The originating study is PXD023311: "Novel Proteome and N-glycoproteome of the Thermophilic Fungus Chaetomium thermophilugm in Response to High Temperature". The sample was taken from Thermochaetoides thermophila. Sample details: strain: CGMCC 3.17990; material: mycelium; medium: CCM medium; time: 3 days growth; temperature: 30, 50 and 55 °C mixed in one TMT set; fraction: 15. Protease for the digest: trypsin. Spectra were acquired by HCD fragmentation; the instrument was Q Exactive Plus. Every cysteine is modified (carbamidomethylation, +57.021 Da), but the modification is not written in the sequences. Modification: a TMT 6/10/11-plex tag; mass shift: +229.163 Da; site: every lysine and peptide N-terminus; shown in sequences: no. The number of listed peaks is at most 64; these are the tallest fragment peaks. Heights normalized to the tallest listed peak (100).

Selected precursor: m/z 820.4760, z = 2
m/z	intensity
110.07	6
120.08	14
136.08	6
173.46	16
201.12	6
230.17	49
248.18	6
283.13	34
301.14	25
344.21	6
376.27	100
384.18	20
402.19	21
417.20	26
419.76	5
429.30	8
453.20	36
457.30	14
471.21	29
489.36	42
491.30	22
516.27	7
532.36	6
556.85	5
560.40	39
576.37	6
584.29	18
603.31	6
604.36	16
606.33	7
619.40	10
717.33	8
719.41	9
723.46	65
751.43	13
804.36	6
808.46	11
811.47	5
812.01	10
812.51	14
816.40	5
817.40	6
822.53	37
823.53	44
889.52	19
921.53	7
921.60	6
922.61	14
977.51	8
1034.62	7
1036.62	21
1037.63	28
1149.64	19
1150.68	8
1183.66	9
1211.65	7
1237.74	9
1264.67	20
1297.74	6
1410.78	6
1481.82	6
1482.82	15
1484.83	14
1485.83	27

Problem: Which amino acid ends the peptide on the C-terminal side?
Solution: Lysine (K)

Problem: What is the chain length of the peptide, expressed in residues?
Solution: Residue count: 11.

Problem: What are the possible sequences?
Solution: GGLFFGLLDDK (confidence 99%)

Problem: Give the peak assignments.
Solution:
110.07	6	none
120.08	14	F immonium
136.08	6	none
173.46	16	none
201.12	6	none
230.17	49	whole tag
248.18	6	none
283.13	34	none
301.14	25	none
344.21	6	b2
376.27	100	y1
384.18	20	none
402.19	21	none
417.20	26	none
419.76	5	none
429.30	8	a3
453.20	36	none
457.30	14	b3
471.21	29	none
489.36	42	none
491.30	22	y2
516.27	7	none
532.36	6	none
556.85	5	none
560.40	39	none
576.37	6	a4
584.29	18	none
603.31	6	none
604.36	16	b4
606.33	7	y3
619.40	10	none
717.33	8	none
719.41	9	y4
723.46	65	none
751.43	13	b5
804.36	6	none
808.46	11	b6
811.47	5	prec-H2O^2
812.01	10	none
812.51	14	none
816.40	5	none
817.40	6	none
822.53	37	none
823.53	44	none
889.52	19	y6
921.53	7	b7
921.60	6	none
922.61	14	none
977.51	8	none
1034.62	7	b8
1036.62	21	none
1037.63	28	none
1149.64	19	b9
1150.68	8	none
1183.66	9	y8
1211.65	7	none
1237.74	9	none
1264.67	20	b10
1297.74	6	none
1410.78	6	none
1481.82	6	none
1482.82	15	none
1484.83	14	none
1485.83	27	none

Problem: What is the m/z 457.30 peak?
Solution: You are looking at b3 at m/z 457.30, which corresponds to the first 3 residues (GGL), charge 1+.

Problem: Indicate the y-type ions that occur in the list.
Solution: y1, y2, y3, y4, y6 and y8.